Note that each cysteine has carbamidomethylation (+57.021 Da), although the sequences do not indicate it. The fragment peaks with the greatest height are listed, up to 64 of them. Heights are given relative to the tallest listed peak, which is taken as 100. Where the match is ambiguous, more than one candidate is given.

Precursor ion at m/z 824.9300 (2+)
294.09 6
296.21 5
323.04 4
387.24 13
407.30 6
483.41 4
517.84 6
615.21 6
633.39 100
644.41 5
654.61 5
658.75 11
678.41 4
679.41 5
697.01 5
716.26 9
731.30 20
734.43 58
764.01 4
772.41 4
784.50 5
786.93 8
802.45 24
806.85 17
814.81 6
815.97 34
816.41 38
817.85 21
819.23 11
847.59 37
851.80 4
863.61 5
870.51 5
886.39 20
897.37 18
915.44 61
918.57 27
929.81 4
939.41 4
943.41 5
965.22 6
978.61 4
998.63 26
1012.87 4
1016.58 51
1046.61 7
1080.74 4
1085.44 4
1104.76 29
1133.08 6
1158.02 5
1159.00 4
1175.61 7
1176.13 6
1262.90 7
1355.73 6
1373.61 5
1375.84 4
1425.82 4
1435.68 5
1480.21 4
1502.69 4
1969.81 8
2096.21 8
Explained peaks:
y2 +FK 294.09
y3 +I 407.30
y5 +PE 633.39
y6 +T 734.43
y7 +L 847.59
y8 +A 918.57
y10 +GE 1104.76
y11 +A 1175.61
y13 +IS 1375.84
b3 +LCI 387.24
b7 731.30
b8 +A 802.45
b9 +L 915.44
b10 +T 1016.58
b13 +PEI 1355.73
b14 +F 1502.69
y13-H2O 2+ 679.41
b8-H2O 784.50
b9-H2O 897.37
b10-H2O 998.63
parent-H2O 2+ 815.97
Leading candidate: LCISAGEALTPEIFK 99%
Mods: only the fixed ones
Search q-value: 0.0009
Species: Desulfonema magnum
Neutral mass: 1647.845 Da
Stretches of unproven order: L1-C2, G6-E7, P11-E12

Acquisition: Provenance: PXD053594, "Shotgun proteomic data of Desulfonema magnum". The sample originates from Desulfonema magnum str. Montpellier. Conditions of this sample: material: cells; medium: 4-hydroxybenzoate; extract: whole-cell lysate, in-solution tryptic digest (shotgun). Enzyme: trypsin. Instrument for these spectra: Bruker Daltonics amaZon series. Fragment m/z values are accurate only to about 0.5.